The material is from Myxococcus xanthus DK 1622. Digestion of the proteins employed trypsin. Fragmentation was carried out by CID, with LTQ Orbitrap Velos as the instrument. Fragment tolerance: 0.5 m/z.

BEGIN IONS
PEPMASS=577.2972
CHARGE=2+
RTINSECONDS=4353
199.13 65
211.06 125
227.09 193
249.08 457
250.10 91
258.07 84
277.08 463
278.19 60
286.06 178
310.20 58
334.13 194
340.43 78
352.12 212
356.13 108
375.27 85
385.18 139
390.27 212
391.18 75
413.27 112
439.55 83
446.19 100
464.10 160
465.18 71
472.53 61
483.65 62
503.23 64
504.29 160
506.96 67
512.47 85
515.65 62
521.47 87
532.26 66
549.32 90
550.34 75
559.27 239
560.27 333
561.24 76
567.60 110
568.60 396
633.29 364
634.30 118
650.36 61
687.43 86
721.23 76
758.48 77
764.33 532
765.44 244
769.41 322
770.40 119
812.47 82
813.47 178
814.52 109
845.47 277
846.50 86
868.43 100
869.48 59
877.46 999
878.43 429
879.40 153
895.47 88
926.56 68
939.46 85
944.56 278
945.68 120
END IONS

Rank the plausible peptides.
YLLMEESIR
Probability correct: 0.99
Other contenders: none

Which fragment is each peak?
m/z 249.08: a2
m/z 277.08: b2
m/z 375.27: y3
m/z 390.27: b3
m/z 391.18: b3+i
m/z 503.23: b4-H2O
m/z 504.29: y4
m/z 568.60: p-H2O²⁺
m/z 633.29: y5
m/z 634.30: y5+i
m/z 650.36: b5
m/z 764.33: y6
m/z 765.44: y6+i
m/z 877.46: y7
m/z 878.43: y7+i